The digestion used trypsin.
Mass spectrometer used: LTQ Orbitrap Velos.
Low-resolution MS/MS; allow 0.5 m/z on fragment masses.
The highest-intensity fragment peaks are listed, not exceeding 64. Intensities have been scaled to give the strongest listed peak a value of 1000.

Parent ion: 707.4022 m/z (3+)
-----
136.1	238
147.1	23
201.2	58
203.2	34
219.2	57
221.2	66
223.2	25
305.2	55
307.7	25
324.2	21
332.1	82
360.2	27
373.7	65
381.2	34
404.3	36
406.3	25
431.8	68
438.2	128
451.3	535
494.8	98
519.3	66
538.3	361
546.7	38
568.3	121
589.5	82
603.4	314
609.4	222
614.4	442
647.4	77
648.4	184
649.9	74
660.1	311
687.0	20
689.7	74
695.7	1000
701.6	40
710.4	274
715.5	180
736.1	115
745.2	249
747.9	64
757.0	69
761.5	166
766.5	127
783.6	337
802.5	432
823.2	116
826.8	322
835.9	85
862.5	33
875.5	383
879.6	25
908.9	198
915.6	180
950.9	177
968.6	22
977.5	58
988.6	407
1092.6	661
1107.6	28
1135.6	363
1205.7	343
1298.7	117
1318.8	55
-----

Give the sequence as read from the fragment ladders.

The neutral mass is 2119.185 Da for the 3+ precursor at m/z 707.4022.

y series (read from the C-terminus; start 19.018, water plus a proton):
y1 451.3: +432.3 = K(+304.21)
y2 614.4: +163.1 = Y
y3 715.5: +101.1 = T
y4 802.5: +87.0 = S
y5 915.6: +113.1 = L/I
Mass difference, last y ion to MH+: 1204.6 = a gap that this step does not resolve

Here is the b series, read from the N-terminus and starting from a proton (1.007):
b1 406.3: +405.3 = T with the terminal +304.21
b2 519.3: +113.0 = L/I
b3 648.4: +129.1 = E
b4 761.5: +113.1 = L/I
b5 862.5: +101.0 = T
b6 977.5: +115.0 = D
b7 1092.6: +115.1 = D
b8 1205.7: +113.1 = L/I
b9 1318.8: +113.1 = L/I

The peptide matched here is [iTRAQ8plex]-TLEITDDILSTYK[iTRAQ8plex]; its mass is calculated as 2119.187 Da. Caveat: nothing in these steps tells L from I.

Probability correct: 0.99
Explained peaks: 136.1 -> Y immonium; 307.7 -> y2^2; 406.3 -> b1; 451.3 -> y1; 519.3 -> b2; 603.4 -> b8^2; 614.4 -> y2; 648.4 -> b3; 660.1 -> b9^2; 701.6 -> precursor-H2O^3; 715.5 -> y3; 745.2 -> b11-H2O^2; 761.5 -> b4; 802.5 -> y4; 826.8 -> b12-H2O^2; 835.9 -> b12^2; 862.5 -> b5; 915.6 -> y5; 977.5 -> b6; 1092.6 -> b7; 1205.7 -> b8; 1318.8 -> b9